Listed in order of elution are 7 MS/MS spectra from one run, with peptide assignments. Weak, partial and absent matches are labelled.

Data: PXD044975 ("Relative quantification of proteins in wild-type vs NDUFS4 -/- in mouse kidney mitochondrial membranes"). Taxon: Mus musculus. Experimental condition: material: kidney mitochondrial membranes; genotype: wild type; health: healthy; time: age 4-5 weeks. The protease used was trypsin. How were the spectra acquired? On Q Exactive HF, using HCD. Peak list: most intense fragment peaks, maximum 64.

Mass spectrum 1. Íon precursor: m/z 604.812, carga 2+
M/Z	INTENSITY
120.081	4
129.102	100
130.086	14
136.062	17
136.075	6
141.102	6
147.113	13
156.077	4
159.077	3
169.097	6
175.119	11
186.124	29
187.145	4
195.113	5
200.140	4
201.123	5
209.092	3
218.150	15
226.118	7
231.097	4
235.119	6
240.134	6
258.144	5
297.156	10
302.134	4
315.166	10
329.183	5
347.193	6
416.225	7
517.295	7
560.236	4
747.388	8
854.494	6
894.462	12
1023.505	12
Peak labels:
m/z 147.113: y1
m/z 218.150: y2
m/z 347.193: y3
m/z 517.295: y5
m/z 747.388: y7
m/z 894.462: y8
m/z 1023.505: y9
m/z 186.124: b2
m/z 315.166: b3
m/z 129.102: y1-H2O
m/z 130.086: y1-NH3
m/z 200.140: y2-H2O
m/z 201.123: y2-NH3
m/z 329.183: y3-H2O
m/z 169.097: b2-NH3
m/z 297.156: b3-H2O
m/z 231.097: internal TE
m/z 240.134: internal KE-H2O
m/z 258.144: internal KE
m/z 302.134: internal TEA
m/z 120.081: immonium F
Leading candidate: GKEFTEAVEAK
Posterior probability: 99%
Lower-ranked matches: none close
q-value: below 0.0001
Measured neutral mass: 1207.609 Da
Order not shown by the fragments: G1-K2, T5-E6, A7-V8

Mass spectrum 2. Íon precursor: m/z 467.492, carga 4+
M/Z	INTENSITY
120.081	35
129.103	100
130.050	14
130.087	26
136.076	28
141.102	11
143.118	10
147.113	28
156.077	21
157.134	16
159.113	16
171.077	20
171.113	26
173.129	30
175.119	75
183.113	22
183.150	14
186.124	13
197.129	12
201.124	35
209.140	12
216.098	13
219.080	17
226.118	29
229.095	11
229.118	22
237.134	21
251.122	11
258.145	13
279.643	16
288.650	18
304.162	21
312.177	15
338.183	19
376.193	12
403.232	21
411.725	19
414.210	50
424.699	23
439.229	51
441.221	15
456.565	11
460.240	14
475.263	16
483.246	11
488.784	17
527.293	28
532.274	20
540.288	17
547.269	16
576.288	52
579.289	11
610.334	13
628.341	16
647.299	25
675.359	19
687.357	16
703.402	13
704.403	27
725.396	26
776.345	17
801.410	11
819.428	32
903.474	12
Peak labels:
m/z 175.119: y1
m/z 338.183: y2
m/z 439.229: y3
m/z 576.288: y4
m/z 288.650: y4^2+
m/z 675.359: y5
m/z 903.474: y7
m/z 456.565: y11^3+
m/z 258.145: b2
m/z 376.193: b6^2+
m/z 547.269: b9^2+
m/z 279.643: y4-H2O^2+
m/z 483.246: b4-NH3
m/z 424.699: b7-NH3^2+
m/z 136.076: immonium Y
Leading candidate: KEEIHNNVEVVHTYR
Posterior probability: 99%
Lower-ranked matches: none close
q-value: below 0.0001
Measured neutral mass: 1865.939 Da
Order not shown by the fragments: K1-E2, E3-I4, H5-N6, N7-V8

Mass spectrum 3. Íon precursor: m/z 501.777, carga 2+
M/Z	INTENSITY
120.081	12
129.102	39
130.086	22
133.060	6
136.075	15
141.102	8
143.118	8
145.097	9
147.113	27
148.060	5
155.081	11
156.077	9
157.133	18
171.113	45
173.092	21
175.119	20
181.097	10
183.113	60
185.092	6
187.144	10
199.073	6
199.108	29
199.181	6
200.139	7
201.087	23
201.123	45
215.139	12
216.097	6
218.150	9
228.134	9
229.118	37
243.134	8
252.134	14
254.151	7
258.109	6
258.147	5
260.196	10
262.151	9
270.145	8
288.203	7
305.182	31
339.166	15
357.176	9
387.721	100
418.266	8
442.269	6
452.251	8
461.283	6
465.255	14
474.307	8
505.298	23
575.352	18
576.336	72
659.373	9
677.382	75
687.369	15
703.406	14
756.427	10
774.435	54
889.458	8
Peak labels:
m/z 147.113: y1
m/z 218.150: y2
m/z 305.182: y3
m/z 418.266: y4
m/z 505.298: y5
m/z 576.336: y6
m/z 677.382: y7
m/z 774.435: y8
m/z 387.721: y8^2+
m/z 889.458: y9
m/z 229.118: b2
m/z 129.102: y1-H2O
m/z 130.086: y1-NH3
m/z 200.139: y2-H2O
m/z 659.373: y7-H2O
m/z 756.427: y8-H2O
m/z 201.123: a2
m/z 145.097: internal TA-CO
m/z 155.081: internal TA-H2O
m/z 171.113: internal PT-CO
m/z 173.092: internal TA
m/z 181.097: internal PT-H2O
m/z 199.108: internal PT
m/z 252.134: internal PTA-H2O
m/z 270.145: internal PTA
m/z 357.176: internal PTAS
Leading candidate: LDPTASISAK
Posterior probability: 99%
Lower-ranked matches: none close
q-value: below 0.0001
Measured neutral mass: 1001.539 Da
Order not shown by the fragments: none

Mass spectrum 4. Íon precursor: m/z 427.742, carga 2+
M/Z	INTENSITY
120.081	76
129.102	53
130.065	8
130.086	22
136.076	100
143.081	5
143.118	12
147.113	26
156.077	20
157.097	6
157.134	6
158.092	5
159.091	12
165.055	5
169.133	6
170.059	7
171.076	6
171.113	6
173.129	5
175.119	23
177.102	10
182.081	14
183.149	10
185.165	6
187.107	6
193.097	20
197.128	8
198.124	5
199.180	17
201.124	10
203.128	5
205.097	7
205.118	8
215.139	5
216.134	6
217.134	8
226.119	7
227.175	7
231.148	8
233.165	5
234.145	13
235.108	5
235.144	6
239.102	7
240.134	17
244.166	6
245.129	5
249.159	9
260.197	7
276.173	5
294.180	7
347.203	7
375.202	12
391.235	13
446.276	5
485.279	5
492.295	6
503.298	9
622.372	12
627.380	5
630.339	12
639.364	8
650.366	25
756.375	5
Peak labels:
m/z 205.118: y2
m/z 276.173: b2
m/z 446.276: b4
m/z 503.298: b5
m/z 650.366: b6
m/z 187.107: y2-H2O
m/z 622.372: a6
m/z 120.081: immonium F
Leading candidate: KFGIGFVS
Posterior probability: 50%
Lower-ranked matches: none close
Measured neutral mass: 853.469 Da

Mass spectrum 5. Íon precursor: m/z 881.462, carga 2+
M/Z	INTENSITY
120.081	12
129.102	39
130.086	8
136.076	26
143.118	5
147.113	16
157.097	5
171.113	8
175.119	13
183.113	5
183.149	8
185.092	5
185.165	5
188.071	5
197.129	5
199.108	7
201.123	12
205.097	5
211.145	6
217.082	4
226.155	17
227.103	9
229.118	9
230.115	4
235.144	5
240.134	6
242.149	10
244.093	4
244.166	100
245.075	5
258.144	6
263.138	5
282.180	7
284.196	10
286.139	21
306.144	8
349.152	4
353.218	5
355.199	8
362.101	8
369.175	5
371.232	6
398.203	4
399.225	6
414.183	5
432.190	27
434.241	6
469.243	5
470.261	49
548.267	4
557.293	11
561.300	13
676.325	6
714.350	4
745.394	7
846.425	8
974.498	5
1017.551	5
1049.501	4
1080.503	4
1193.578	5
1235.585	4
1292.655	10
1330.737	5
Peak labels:
m/z 147.113: y1
m/z 244.166: y2
m/z 470.261: y4
m/z 1330.737: y12
m/z 432.190: b4
m/z 745.394: b7
m/z 1080.503: b10
m/z 1193.578: b11
m/z 1292.655: b12
m/z 129.102: y1-H2O
m/z 130.086: y1-NH3
m/z 226.155: y2-H2O
m/z 355.199: y3-H2O
m/z 414.183: b4-H2O
m/z 157.097: internal VG
m/z 197.129: internal VP
m/z 199.108: internal PE-CO
m/z 201.123: internal DL-CO
m/z 217.082: internal N[Deamidated]T
m/z 227.103: internal PE
m/z 229.118: internal DL
m/z 136.076: immonium Y
Leading candidate: KGMN[Deamidated]TLVGYDLVPEPK
Posterior probability: 85%
Lower-ranked matches: none close
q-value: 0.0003
Measured neutral mass: 1760.909 Da
Order not shown by the fragments: K1-N4, T5-V7, G8-D10, P13-E14

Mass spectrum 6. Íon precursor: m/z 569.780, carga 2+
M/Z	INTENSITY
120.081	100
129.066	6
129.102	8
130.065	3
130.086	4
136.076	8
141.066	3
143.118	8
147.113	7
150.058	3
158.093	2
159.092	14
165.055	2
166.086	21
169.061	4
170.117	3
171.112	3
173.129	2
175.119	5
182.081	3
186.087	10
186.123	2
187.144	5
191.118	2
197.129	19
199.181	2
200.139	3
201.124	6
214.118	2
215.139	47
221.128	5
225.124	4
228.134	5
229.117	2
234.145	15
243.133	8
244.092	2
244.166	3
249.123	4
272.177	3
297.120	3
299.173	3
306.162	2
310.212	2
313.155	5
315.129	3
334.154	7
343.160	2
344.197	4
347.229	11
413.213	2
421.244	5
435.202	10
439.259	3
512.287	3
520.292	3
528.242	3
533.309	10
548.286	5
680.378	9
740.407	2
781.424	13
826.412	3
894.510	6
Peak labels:
m/z 166.086: y1
m/z 313.155: y2
m/z 186.087: b2
m/z 299.173: b3
m/z 413.213: b4
m/z 512.287: b5
m/z 826.412: b8
m/z 169.061: b2-NH3
m/z 158.093: a2
m/z 297.120: internal ENA-H2O
m/z 315.129: internal ENA
m/z 343.160: internal NVE
m/z 120.081: immonium F
Leading candidate: ANINVENAFF
Posterior probability: 80%
Lower-ranked matches: none close
Measured neutral mass: 1137.545 Da

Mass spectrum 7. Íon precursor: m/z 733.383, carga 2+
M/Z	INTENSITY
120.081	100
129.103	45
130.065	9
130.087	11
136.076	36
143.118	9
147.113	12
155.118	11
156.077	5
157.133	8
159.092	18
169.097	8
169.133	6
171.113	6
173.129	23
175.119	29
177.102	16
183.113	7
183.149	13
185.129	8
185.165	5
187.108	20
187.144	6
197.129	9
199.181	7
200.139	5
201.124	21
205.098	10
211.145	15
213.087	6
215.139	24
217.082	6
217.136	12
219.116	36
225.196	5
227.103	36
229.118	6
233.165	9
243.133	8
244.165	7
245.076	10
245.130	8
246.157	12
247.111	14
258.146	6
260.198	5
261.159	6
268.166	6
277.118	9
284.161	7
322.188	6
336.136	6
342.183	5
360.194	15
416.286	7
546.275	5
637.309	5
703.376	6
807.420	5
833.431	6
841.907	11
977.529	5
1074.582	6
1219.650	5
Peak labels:
m/z 147.113: y1
m/z 416.286: y4
m/z 807.420: y7
m/z 977.529: y9
m/z 1219.650: y11
m/z 247.111: b2
m/z 360.194: b3
m/z 129.103: y1-H2O
m/z 130.087: y1-NH3
m/z 183.113: b2-CH4SO
m/z 342.183: b3-H2O
m/z 219.116: a2
m/z 120.081: immonium F
Leading candidate: M[Oxidation]VIEAVFEDLGVK
Posterior probability: 70%
Lower-ranked matches: none close
Measured neutral mass: 1464.751 Da